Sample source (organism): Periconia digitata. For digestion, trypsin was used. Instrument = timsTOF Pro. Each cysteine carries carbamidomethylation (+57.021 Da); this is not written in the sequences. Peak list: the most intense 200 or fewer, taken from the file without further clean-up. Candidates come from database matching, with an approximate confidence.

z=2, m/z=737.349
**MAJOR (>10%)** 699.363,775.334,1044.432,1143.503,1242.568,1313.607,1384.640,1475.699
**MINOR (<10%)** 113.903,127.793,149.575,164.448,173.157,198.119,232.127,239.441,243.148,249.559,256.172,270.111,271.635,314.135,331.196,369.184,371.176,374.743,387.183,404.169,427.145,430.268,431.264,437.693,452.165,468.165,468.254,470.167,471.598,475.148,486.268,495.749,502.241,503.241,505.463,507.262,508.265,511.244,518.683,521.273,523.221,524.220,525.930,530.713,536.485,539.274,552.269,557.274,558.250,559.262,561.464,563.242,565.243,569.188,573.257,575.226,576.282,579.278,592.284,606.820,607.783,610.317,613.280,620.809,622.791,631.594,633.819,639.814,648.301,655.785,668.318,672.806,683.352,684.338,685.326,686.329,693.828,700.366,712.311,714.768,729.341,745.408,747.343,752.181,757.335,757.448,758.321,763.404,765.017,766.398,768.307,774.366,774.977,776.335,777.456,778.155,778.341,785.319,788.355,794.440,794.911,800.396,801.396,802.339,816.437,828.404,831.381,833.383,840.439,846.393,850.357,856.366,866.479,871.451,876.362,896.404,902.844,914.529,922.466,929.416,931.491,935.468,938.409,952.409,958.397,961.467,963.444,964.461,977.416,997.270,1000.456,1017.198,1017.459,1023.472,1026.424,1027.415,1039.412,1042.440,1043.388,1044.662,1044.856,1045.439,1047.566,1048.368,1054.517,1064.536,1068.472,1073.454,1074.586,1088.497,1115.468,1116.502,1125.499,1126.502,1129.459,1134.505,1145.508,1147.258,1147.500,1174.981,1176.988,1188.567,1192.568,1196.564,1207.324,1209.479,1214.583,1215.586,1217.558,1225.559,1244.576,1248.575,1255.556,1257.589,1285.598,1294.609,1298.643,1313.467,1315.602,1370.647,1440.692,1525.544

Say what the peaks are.
b_12 = 1242.568, b_11 = 1143.503, b_13 = 1313.607, b_10 = 1044.432, b_7 = 775.334, b_14 = 1384.640, y_8 = 699.363, b_9 = 929.416, b_13-H2O++ = 648.301, b_4 = 502.241, y_8 iso1 = 700.366, b_10-H2O = 1026.424, b_12-NH3++ = 613.280, b_10 iso1 = 1045.439, b_2 = 256.172, b_11-H2O = 1125.499, y_5 = 430.268, y_3 = 232.127, int. SEP = 314.135, y_4 = 331.196, a_7 = 747.343, b_11-H2O iso1 = 1126.502, b_5 = 559.262, b_7 iso1 = 776.335, y_9 = 828.404, b_4 iso1 = 503.241

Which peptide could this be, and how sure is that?
RVMDGSEPGDVVAAA (prob. 0.99)

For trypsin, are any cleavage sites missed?
The sequence shows 1: after R1.

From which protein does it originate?
NADH dehydrogenase [ubiquinone] iron-sulfur protein 4, mitochondrial (PDIGIT_LOCUS5568, A0A9W4UAA2), residues 94 to 108.

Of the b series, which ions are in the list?
b2, b4, b5, b7, b9, b10, b11, b12, b13 and b14.